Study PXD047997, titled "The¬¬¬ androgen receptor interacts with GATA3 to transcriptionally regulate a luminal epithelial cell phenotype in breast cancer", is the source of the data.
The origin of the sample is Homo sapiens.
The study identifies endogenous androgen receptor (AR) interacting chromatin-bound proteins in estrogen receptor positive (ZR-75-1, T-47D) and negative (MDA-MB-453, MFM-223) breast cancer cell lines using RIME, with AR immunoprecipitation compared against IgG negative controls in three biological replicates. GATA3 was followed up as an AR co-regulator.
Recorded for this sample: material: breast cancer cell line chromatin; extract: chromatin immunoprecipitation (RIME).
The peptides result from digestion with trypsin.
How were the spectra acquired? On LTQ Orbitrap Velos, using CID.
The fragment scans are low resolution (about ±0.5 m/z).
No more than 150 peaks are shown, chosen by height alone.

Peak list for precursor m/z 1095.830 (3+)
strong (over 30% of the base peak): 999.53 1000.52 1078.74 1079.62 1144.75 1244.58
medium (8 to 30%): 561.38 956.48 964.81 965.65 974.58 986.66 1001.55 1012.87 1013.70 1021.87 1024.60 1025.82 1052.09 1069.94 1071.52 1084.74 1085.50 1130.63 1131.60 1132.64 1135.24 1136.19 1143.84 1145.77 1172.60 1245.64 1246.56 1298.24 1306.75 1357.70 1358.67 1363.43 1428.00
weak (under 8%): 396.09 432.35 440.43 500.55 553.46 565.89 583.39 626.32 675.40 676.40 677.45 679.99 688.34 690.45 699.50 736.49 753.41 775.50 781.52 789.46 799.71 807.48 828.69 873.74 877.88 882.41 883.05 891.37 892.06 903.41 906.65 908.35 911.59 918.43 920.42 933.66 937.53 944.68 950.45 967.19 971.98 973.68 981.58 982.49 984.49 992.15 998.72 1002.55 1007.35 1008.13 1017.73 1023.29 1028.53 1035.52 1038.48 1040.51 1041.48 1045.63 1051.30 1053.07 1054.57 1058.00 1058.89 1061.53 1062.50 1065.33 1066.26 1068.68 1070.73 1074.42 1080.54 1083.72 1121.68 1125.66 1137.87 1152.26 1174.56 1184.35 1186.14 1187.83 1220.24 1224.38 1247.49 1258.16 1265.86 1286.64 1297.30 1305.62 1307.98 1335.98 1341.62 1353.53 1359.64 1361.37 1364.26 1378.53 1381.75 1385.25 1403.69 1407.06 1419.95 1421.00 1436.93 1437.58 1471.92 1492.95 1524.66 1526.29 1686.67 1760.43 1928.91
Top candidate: ADNNFNKEQ(+0.98)QN(+0.98)AFYEILNMPNLNEEQR (confidence 0.15) / ADN(+0.98)NFNKEQQN(+0.98)AFYEILNMPNLNEEQR (confidence 0.10) / ADNN(+0.98)FNKEQQN(+0.98)AFYEILNMPNLNEEQR (confidence 0.10) / ADNNFN(+0.98)KEQQN(+0.98)AFYEILNMPNLNEEQR (confidence 0.05)
Ions assigned under the best match: y3 (432.35); y4 (561.38); y5 (675.40); y8 (999.53); y9 (1130.63); y10 (1244.58); y11 (1357.70); b6 (676.40); b9 (1062.50); b14 (1686.67); b16 (1928.91); b16^2+ (964.81); b17^2+ (1021.87); b18^2+ (1078.74); b19^2+ (1143.84); b23^2+ (1363.43); b10-H2O (1172.60); b12-H2O (1358.67); b19-H2O^2+ (1135.24); b17-H2O^2+ or b17-NH3^2+ (1012.87); b18-H2O^2+ or b18-NH3^2+ (1069.94); b24^2+ or y23-NH3^2+ (1428.00); b6 iso1 (677.45); y8 iso1 (1000.52); y9 iso1 (1131.60); y10 iso1 (1245.64)